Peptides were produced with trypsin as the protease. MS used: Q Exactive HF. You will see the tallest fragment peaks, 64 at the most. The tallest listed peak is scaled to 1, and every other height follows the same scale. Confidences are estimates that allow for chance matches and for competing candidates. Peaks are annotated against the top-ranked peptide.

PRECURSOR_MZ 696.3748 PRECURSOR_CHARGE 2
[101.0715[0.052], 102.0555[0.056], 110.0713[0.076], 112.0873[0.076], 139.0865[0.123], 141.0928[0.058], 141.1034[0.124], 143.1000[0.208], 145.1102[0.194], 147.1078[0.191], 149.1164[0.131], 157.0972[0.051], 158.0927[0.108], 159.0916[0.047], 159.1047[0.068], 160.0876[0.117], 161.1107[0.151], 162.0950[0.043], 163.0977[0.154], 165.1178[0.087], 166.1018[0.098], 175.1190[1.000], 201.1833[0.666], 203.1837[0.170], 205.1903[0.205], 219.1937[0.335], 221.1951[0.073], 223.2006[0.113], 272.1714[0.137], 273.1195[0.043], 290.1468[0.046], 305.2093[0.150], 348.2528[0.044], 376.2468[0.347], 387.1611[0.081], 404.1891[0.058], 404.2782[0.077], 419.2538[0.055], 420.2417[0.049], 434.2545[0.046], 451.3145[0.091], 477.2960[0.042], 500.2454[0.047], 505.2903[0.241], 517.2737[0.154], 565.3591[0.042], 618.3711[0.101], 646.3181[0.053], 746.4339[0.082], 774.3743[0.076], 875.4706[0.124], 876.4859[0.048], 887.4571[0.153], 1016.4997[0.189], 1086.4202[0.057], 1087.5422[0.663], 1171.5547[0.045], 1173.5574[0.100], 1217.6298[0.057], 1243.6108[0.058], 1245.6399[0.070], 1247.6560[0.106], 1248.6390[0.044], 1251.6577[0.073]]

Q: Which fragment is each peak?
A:
m/z 175.12: y1+
m/z 290.15: y2+
m/z 404.19: y3+
m/z 517.27: y4+
m/z 646.32: y5+
m/z 774.37: y6+
m/z 887.46: y7+
m/z 1016.50: y8+
m/z 376.25: b1+
m/z 505.29: b2+
m/z 618.37: b3+
m/z 746.43: b4+
m/z 875.47: b5+
m/z 1217.63: b8+
m/z 158.09: y1-NH3+
m/z 273.12: y2-NH3+
m/z 387.16: y3-NH3+
m/z 500.25: y4-NH3+
m/z 348.25: a1+
m/z 477.30: a2+
m/z 101.07: Q immonium
m/z 102.06: E immonium
m/z 112.09: R-NH3 immonium

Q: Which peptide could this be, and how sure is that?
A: [iTRAQ8plex]-AELQELNDR
Match confidence: very strong